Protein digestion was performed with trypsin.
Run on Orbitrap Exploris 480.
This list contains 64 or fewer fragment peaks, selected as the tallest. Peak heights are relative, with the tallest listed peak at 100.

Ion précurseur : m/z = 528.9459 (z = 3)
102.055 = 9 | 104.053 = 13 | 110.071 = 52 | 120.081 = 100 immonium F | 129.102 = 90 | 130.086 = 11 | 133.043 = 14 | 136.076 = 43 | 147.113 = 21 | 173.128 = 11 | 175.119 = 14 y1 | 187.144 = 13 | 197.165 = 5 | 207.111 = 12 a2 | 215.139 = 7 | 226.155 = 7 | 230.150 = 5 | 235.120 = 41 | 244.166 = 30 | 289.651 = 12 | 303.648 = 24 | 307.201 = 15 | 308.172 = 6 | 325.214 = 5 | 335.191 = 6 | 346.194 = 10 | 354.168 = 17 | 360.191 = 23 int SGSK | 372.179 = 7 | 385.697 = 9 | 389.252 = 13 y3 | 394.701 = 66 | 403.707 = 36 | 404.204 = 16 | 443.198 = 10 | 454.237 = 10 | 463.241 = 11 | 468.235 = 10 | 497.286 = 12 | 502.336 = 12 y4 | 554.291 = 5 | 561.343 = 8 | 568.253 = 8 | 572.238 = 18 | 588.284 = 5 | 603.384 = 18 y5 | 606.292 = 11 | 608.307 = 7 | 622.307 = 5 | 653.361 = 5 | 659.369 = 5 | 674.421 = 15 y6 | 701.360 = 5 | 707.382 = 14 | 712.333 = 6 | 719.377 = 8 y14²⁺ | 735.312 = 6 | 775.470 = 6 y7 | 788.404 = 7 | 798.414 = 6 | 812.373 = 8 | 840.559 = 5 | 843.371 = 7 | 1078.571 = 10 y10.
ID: FSGSKSDTTATLTIR
Match confidence: 0.99
Molecular formula: C67H113N19O25; Calculated mass: 1583.8155 Da; Intensity explained: 23%; Observed mass: 1583.816 Da